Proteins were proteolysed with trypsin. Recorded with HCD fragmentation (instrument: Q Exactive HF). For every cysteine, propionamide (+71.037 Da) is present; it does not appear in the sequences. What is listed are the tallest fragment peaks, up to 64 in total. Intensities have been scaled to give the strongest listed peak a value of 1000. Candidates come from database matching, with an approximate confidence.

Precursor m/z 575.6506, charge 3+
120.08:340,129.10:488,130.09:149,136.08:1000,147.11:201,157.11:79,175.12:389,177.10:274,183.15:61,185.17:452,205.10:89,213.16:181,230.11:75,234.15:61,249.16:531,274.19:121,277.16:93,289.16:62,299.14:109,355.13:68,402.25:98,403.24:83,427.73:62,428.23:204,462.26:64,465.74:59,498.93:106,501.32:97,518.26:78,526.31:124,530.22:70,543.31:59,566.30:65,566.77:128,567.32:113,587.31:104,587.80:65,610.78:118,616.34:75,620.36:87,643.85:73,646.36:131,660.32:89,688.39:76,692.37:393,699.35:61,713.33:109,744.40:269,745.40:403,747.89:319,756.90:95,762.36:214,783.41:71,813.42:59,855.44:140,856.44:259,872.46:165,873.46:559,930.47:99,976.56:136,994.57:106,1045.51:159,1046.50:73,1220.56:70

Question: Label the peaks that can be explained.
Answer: 120.08 = imm. F | 157.11 = y1-H2O | 175.12 = y1 | 185.17 = a2 | 213.16 = b2 | 274.19 = y2 | 403.24 = y3 | 465.74 = y7++ | 518.26 = y4 | 587.31 = y9++ | 643.85 = y10++ | 646.36 = y5 | 692.37 = y11++ | 747.89 = y12-H2O++ | 756.90 = y12++ | 783.41 = y6 | 930.47 = y7 | 1045.51 = y8

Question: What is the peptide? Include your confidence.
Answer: {"VIEPLKDFHKDEVR": "99%"}